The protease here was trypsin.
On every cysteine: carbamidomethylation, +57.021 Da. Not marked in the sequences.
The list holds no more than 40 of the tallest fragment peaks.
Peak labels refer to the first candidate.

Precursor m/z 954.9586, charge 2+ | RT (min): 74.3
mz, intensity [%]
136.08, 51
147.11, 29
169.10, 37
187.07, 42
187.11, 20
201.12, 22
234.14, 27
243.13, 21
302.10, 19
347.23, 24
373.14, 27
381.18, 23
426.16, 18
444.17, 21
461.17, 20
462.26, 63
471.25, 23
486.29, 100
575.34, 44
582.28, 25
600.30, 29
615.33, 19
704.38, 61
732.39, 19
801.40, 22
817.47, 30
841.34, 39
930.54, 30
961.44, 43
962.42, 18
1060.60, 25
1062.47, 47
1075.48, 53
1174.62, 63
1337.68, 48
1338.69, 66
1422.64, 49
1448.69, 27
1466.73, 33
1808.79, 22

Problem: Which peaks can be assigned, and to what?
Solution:
y1 +K 147.11
y2 +S 234.14
y3 +L 347.23
y4 +D 462.26
y5 +I 575.34
y6 +E 704.38
y7 +I 817.47
y8 +L 930.54
y10 +DE 1174.62
y11 +Y 1337.68
b2 +AD 187.07
b4 +EG 373.14
b5 +A 444.17
b5-18 426.16
LS internal 201.12
EL internal 243.13
DEG internal 302.10
immonium Y 136.08
y11 13C 1338.69

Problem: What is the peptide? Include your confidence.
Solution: ADEGAQYDELIEIDLSK (very strong, 99%)

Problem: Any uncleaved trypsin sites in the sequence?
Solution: Count: 0.

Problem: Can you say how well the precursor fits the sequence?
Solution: The theoretical value, m/z 954.9573, yields a relative error of +1.4 ppm.

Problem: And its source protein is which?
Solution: Aconitate hydratase, mitochondrial (SMACR_05601, A0A8S8ZDA9), residues 353 to 369.